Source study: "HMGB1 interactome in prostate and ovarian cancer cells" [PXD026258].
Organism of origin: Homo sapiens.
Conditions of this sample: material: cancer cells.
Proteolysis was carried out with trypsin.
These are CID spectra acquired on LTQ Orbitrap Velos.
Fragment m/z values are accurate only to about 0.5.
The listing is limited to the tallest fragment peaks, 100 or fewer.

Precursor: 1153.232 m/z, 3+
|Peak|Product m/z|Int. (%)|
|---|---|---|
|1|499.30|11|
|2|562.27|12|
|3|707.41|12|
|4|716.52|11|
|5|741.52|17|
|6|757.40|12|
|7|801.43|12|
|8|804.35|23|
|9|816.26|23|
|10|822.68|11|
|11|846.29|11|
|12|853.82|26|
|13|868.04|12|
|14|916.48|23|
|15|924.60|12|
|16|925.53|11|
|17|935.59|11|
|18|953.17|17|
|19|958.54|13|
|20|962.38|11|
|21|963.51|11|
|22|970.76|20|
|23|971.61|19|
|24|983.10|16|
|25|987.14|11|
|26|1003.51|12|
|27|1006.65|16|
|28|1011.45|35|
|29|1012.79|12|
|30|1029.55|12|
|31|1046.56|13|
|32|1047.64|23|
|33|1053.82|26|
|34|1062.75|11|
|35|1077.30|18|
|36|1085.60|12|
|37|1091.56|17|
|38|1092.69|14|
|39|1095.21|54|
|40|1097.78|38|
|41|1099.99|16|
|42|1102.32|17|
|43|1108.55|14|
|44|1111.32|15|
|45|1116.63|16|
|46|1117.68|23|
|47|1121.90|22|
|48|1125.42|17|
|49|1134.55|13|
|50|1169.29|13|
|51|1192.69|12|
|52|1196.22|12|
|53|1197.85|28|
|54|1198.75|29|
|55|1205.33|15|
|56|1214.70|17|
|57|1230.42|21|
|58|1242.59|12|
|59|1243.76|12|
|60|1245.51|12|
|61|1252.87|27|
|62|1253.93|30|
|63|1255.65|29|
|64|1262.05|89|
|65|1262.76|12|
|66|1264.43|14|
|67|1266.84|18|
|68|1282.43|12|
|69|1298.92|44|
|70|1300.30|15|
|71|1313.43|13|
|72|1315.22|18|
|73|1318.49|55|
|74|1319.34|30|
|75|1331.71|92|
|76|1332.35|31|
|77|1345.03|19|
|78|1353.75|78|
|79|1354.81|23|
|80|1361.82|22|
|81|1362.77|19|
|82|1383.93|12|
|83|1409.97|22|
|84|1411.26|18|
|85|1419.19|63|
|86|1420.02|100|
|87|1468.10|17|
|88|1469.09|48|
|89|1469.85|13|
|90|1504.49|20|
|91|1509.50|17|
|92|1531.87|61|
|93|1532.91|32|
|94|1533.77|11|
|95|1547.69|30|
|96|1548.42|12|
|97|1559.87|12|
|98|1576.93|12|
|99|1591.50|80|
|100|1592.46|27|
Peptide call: FQSSAVMALQEASEAYLVGLFEDTNLCAIHAK as its M+1 isotope (likely, 75%) / FQSSAVMALQ[+0.9840]EASEAYLVGLFEDTNLCAIHAK (long shot, 5%)
A deamidated peptide is hard to tell from a heavier isotope of the unmodified one.
Fragment ions, taking the likeliest candidate:
- 1085.60: y10
- 1214.70: y11
- 1361.82: y12
- 1531.87: y14
- 1097.78: y20²⁺
- 1197.85: y22²⁺
- 1262.05: y23²⁺
- 1318.49: y24²⁺
- 1353.75: y25²⁺
- 1419.19: y26²⁺
- 1469.09: y27²⁺
- 1504.49: y28²⁺
- 1547.69: y29²⁺
- 1591.50: y30²⁺
- 935.59: b9
- 1192.69: b11
- 963.51: b18²⁺
- 804.35: b8-H2O
- 1362.77: y12+i
- 1532.91: y14+i